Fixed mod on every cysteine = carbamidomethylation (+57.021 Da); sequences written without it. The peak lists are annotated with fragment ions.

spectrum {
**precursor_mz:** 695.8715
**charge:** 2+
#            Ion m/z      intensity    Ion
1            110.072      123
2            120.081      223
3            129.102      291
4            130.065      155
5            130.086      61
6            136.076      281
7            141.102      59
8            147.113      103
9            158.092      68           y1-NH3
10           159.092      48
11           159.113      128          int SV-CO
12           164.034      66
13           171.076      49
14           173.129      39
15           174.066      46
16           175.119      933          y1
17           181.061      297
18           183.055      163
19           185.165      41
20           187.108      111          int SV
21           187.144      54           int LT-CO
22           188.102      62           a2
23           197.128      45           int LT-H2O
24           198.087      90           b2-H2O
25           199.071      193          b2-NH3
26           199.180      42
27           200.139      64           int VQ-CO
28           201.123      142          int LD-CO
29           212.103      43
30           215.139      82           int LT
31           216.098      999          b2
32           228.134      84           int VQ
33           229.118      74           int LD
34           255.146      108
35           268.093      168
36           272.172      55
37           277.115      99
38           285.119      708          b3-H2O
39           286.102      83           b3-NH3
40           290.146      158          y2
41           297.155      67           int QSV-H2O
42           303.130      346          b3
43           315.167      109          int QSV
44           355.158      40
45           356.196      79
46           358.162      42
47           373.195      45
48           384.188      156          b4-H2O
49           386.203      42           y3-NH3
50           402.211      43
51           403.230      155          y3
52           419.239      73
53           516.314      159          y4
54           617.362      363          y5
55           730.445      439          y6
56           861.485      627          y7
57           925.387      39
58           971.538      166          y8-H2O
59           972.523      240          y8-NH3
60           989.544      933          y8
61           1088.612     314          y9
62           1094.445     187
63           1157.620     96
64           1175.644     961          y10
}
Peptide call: SQSVQMLTLLDR
Probability: 0.99
Modified residues: none
Chemical formula: C58H103N17O20S
Calculated monoisotopic mass: 1389.7286 Da
Matched intensity: 74%
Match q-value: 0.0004
Residues whose order the peaks leave open: S1-Q2

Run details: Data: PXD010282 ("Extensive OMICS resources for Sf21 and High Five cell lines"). The study covers Spodoptera frugiperda and Trichoplusia ni. Recorded for this sample: strain: Sf21; material: cells; extract: tryptic peptides, high pH reversed-phase prefractionated; method: MaxQuant Andromeda peak list, HCD FTMS. The sample was digested using trypsin. The peak lists were processed by MaxQuant, which moves fragments of known charge to their 1+ m/z.